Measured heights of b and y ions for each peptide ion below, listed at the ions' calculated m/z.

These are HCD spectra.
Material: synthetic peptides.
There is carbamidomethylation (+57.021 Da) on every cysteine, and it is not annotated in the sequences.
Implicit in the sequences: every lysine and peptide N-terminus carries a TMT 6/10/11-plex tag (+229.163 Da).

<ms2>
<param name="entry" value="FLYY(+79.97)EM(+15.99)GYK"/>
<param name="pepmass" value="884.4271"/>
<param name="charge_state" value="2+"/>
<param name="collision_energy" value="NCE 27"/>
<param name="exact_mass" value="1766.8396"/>
<mz_values>376.276 377.239 490.323 539.339 596.361 653.386 696.311 743.396 872.439 896.416 1025.458 1115.468 1172.494 1229.515 1278.531 1391.616 1392.578</mz_values>
<intensity_values>65 100 91 18 38 35 4 19 13 20 26 20 15 7 34 29 37</intensity_values>
<annotation>"y_1" "b_1" "b_2" "y_2" "y_3" "b_3" "y_8++" "y_4" "y_5" "b_4" "b_5" "y_6" "b_6" "b_7" "y_7" "y_8" "b_8"</annotation>
</ms2>

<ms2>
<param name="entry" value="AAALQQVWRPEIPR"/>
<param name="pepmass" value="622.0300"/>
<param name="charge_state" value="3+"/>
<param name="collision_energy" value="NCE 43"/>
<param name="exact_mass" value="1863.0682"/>
<mz_values>175.119 272.172 301.207 306.179 372.244 384.230 385.256 443.282 477.269 514.298 526.804 556.366 590.833 611.351 627.369 654.862 675.896 684.424 711.404 740.417 746.923 767.452 782.441 796.959 812.483 845.486 911.551 953.532 1052.600 1180.659</mz_values>
<intensity_values>44 35 24 2 34 4 32 100 2 5 2 58 2 60 10 4 2 32 3 34 4 2 6 2 19 3 9 2 1 2</intensity_values>
<annotation>"y_1" "y_2" "b_1" "y_5++" "b_2" "y_6++" "y_3" "b_3" "y_7++" "y_4" "y_8++" "b_4" "y_9++" "y_5" "b_9++" "y_10++" "b_10++" "b_5" "y_11++" "b_11++" "y_12++" "y_6" "y_13++" "b_12++" "b_6" "b_13++" "b_7" "y_7" "y_8" "y_9"</annotation>
</ms2>

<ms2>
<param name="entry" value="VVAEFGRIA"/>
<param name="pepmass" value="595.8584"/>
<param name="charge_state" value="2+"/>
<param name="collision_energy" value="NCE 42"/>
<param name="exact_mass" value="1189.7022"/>
<mz_values>203.139 329.239 359.240 382.208 416.262 428.307 494.793 499.344 563.330 628.387 692.373 763.410 775.455 832.477 862.478</mz_values>
<intensity_values>14 75 3 2 8 45 47 48 51 100 10 22 19 19 47</intensity_values>
<annotation>"y_2" "b_1" "y_3" "y_7++" "y_4" "b_2" "b_7++" "b_3" "y_5" "b_4" "y_6" "y_7" "b_5" "b_6" "y_8"</annotation>
</ms2>

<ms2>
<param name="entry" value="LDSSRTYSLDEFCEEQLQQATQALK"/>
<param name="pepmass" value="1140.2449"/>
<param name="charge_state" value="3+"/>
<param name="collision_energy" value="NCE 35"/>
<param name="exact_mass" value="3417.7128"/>
<mz_values>245.184 343.254 376.276 394.727 458.281 489.360 526.782 545.313 560.397 570.298 626.840 632.345 684.354 688.456 748.875 789.503 822.409 860.540 902.425 966.946 988.599 1031.467 1052.557 1095.497 1116.657 1152.039 1216.068 1229.741 1252.673 1280.097 1315.616 1366.140 1367.700 1430.169 1486.843 1496.743 1643.811</mz_values>
<intensity_values>2 17 100 4 46 65 2 4 69 4 3 4 90 43 21 73 10 75 14 35 49 51 6 85 41 27 27 18 7 12 6 3 27 4 4 9 4</intensity_values>
<annotation>"y_2++" "b_1" "y_1" "b_5++" "b_2" "y_2" "b_7++" "b_3" "y_3" "b_8++" "b_9++" "b_4" "b_10++" "y_4" "b_11++" "y_5" "b_12++" "y_6" "b_13++" "b_14++" "y_7" "b_15++" "b_7" "b_16++" "y_8" "b_17++" "b_18++" "y_9" "b_9" "b_19++" "b_20++" "b_21++" "b_10" "b_22++" "y_11" "b_11" "b_12"</annotation>
</ms2>

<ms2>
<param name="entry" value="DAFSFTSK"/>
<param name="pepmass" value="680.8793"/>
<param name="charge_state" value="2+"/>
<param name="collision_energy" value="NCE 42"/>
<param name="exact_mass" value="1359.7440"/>
<mz_values>345.197 376.276 416.234 463.308 563.303 564.355 650.335 711.424 797.403 798.456 898.451 945.524 985.483 1016.561</mz_values>
<intensity_values>100 33 64 35 50 27 45 17 22 27 9 11 7 16</intensity_values>
<annotation>"b_1" "y_1" "b_2" "y_2" "b_3" "y_3" "b_4" "y_4" "b_5" "y_5" "b_6" "y_6" "b_7" "y_7"</annotation>
</ms2>

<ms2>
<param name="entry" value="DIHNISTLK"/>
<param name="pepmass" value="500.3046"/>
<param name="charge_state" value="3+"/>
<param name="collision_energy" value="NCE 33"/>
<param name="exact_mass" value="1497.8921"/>
<mz_values>298.174 345.197 355.195 376.276 411.737 455.253 458.281 489.360 590.407 595.340 677.440 709.383 790.524 904.567</mz_values>
<intensity_values>42 12 100 28 12 6 20 19 24 19 53 5 7 2</intensity_values>
<annotation>"b_3++" "b_1" "b_4++" "y_1" "b_5++" "b_6++" "b_2" "y_2" "y_3" "b_3" "y_4" "b_4" "y_5" "y_6"</annotation>
</ms2>